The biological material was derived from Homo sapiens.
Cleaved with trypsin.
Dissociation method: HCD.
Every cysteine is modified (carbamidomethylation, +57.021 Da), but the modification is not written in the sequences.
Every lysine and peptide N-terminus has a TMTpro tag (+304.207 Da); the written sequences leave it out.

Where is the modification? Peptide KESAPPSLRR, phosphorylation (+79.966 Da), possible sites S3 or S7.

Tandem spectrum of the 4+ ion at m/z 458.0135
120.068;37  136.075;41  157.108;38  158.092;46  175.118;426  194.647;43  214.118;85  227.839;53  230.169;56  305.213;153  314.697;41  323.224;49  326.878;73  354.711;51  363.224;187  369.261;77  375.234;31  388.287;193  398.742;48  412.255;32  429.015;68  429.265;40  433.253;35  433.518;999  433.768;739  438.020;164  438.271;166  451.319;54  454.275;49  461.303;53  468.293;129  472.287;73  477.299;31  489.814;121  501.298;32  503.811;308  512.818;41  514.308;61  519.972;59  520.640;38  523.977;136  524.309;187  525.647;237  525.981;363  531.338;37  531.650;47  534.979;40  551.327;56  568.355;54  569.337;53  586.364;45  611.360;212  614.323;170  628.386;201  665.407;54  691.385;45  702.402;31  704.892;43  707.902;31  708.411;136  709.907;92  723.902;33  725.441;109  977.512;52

With the modification at S3, the peptide reads KES(ph)APPSLRR. Evidence: y6(2+) at 363.224, y5 at 628.386 and y6 at 725.441. Fits S3. Does not fit S7.

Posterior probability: 99%
Annotation: 433.518 is p-H3PO4(4+), 433.768 is p-H3PO4(4+)+i, 175.118 is y1, 503.811 is b4-H3PO4(2+), 611.360 is y5-NH3, 628.386 is y5, 363.224 is y6(2+), 305.213 is tag ion, 708.411 is y6-NH3, 468.293 is b3-H3PO4(2+), 725.441 is y6, 369.261 is b1(2+), 514.308 is y4-NH3, 551.327 is int PPSLR, 354.711 is y6-NH3(2+), 454.275 is int PSLR, 398.742 is y7(2+), 158.092 is y1-NH3, 314.697 is y5(2+), 157.108 is y1-H2O, 531.338 is y4, 433.253 is y8-H3PO4(2+)